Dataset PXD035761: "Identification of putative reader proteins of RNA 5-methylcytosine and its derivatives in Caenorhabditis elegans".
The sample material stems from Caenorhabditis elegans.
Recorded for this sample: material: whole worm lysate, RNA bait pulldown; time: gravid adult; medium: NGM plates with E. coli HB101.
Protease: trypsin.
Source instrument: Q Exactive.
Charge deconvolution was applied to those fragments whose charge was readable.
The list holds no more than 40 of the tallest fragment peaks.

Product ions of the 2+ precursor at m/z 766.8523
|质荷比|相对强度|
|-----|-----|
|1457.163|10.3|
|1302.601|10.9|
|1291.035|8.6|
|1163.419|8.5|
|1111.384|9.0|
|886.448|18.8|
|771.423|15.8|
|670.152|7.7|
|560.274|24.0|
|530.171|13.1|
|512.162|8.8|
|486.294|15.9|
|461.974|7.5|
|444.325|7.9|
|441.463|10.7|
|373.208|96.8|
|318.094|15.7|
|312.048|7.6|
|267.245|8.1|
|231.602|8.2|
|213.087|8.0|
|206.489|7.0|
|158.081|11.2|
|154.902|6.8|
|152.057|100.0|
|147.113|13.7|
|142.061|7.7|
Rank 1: ETSDDVDADVLPEK
ID confidence: 90%
Modifications: none; Elemental formula: C63H101N15O29; Intensity explained: 45%; Cleavages seen: 6 of 13; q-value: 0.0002; Species: Caenorhabditis elegans; Order taken from the database: E1-T2, S3-V6, A8-V10, P12-E13
Fragment assignments: 147.11 = y1, 213.09 = b2-H2O, 318.09 = int(SDD), 373.21 = y3, 486.29 = y4, 530.17 = b5-H2O, 771.42 = y7, 886.45 = y8, 1302.60 = y12